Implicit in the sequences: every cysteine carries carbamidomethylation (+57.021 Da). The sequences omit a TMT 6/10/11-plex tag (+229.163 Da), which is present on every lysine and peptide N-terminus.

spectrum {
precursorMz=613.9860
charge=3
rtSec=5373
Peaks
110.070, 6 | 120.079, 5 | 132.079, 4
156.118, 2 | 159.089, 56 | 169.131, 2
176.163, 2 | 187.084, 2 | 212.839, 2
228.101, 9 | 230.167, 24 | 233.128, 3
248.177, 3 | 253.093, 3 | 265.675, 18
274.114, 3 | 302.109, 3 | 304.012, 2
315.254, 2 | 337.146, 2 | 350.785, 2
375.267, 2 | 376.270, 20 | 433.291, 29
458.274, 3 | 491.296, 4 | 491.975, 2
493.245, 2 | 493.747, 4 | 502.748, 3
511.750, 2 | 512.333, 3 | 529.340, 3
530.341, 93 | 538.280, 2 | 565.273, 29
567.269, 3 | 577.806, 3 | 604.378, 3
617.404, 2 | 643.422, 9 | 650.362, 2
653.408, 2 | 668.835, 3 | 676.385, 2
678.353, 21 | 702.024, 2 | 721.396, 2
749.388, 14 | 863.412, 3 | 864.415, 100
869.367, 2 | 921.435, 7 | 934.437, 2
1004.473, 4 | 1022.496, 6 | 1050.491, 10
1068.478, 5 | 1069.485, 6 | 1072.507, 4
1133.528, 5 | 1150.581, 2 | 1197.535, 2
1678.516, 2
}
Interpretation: YGDLAN[Deamidated]WM[Oxidation]IPGK
Reliability: very strong
Also possible: none found
Modified residues: deamidation on N6 and oxidation on M8
Formula: C79[13C]8H132N16[15N]2O23S
Theoretical neutral mass: 1838.9643 Da
Precursor mass error: -15.2 ppm
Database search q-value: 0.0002
Protein match: Succinyl-CoA:3-ketoacid coenzyme A transferase 1, mitochondrial (Oxct1, Q9D0K2)
Protein positions: 407-418
Organism: Mus musculus
Measured neutral mass: 1838.936 Da
Order not shown by the fragments: Y1-D3
Fragment ions:
imm(W)	159.089
intact tag	230.167
y3++	265.675
N[Deamidated]W-CO internal	274.114
N[Deamidated]W internal	302.109
y1	376.270
y2	433.291
y3-H2O	512.333
y3	530.341
b3	565.273
y4	643.422
a4	650.362
b4	678.353
a5	721.396
b5	749.388
b6	864.415
a7	1022.496
b7	1050.491
b8-CH4SO	1133.528
b8	1197.535

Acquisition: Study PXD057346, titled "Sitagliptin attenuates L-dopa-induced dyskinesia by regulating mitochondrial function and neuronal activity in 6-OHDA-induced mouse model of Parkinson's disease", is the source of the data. The sample was prepared from Mus musculus. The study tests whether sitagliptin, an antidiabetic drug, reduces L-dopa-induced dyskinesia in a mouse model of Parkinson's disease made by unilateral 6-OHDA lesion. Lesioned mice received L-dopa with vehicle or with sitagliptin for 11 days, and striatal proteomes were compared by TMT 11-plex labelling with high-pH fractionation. The peptides come from proteins digested with trypsin. Acquired on Orbitrap Exploris 240 with HCD.